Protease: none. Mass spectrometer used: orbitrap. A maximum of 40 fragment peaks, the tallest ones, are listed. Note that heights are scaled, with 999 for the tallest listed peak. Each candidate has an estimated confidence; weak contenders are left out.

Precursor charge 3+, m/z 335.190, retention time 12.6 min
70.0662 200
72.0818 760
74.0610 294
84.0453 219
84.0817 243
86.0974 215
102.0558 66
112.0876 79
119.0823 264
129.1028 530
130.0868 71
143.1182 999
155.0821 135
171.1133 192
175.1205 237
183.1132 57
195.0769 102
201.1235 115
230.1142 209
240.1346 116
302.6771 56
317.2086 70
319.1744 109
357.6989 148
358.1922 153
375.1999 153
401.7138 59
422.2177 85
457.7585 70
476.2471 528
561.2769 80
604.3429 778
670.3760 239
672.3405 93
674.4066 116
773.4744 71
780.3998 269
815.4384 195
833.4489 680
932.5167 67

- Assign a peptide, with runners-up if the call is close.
  AVTQKTAER - very high

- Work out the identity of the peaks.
  Imm-V = 72.0818 | Imm-T = 74.0610 | Imm-E-H2O = 84.0453 | Imm-K-NH3 = 84.0817 | Imm-E = 102.0558 | Imm-R-NH3 = 112.0876 | a2 = 143.1182 | b2 = 171.1133 | y1 = 175.1205 | int VT-H2O = 183.1132 | int VT = 201.1235 | y4-NH3(2+) = 230.1142 | y5(2+) = 302.6771 | y6-H2O(2+) = 357.6989 | y6-NH3(2+) = 358.1922 | y3 = 375.1999 | y8-H2O(2+) = 457.7585 | y4 = 476.2471 | y5 = 604.3429 | y7-H2O = 815.4384 | y7 = 833.4489 | y8 = 932.5167

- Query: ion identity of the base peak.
  The m/z 143.1182 peak is a2, meaning the first 2 residues (AV), charge 1+, minus CO.

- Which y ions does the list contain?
  y1, y3, y4, y5, y7 and y8.

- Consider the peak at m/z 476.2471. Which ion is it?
  Ion: y4. m/z: 476.2471. Corresponds to the last 4 residues (TAER), charge 1+.